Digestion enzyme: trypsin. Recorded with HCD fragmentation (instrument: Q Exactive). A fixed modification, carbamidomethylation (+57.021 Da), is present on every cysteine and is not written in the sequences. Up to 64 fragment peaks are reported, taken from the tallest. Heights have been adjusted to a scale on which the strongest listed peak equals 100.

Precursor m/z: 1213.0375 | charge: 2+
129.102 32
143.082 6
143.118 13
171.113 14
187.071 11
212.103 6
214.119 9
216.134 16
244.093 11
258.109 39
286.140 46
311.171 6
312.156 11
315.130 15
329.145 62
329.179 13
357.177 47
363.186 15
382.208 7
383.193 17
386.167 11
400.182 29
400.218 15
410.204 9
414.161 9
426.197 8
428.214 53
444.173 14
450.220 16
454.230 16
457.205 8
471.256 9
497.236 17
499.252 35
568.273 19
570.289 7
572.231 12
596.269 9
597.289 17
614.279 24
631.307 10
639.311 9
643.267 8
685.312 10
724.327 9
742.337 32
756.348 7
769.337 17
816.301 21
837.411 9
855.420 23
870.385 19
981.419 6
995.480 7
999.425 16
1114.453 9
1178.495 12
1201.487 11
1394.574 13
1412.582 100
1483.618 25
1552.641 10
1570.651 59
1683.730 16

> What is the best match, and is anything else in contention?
{"AVDAAADQISAPNSDETGDFSKTD": "near certain"}

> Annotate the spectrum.
363.186 (y3) | 450.220 (y4) | 597.289 (y5) | 769.337 (y7) | 870.385 (y8) | 999.425 (y9) | 1114.453 (y10) | 1201.487 (y11) | 1412.582 (y13) | 1483.618 (y14) | 1570.651 (y15) | 1683.730 (y16) | 171.113 (b2) | 286.140 (b3) | 357.177 (b4) | 428.214 (b5) | 499.252 (b6) | 614.279 (b7) | 742.337 (b8) | 855.420 (b9) | 981.419 (y9-H2O) | 1394.574 (y13-H2O) | 1552.641 (y15-H2O) | 410.204 (b5-H2O) | 596.269 (b7-H2O) | 724.327 (b8-H2O) | 837.411 (b9-H2O) | 995.480 (b11-H2O) | 143.118 (a2) | 329.179 (a4) | 400.218 (a5) | 471.256 (a6) | 143.082 (internal AA) | 187.071 (internal DA) | 212.103 (internal PN) | 214.119 (internal AAA) | 216.134 (internal SK) | 244.093 (internal DQ) | 258.109 (internal DAA) | 315.130 (internal ADQ) | 329.145 (internal DAAA) | 386.167 (internal AADQ) | 414.161 (internal PNSD)

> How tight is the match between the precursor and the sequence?
That is an error of +1.6 ppm, since the calculated m/z is 1213.0355.

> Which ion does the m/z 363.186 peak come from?
Peak m/z 363.186 -> y3: the last 3 residues (KTD), charge 1+.

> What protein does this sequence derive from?
Uncharacterized protein (BOX15_Mlig010854g1, A0A267G8C8), residues 176 to 199.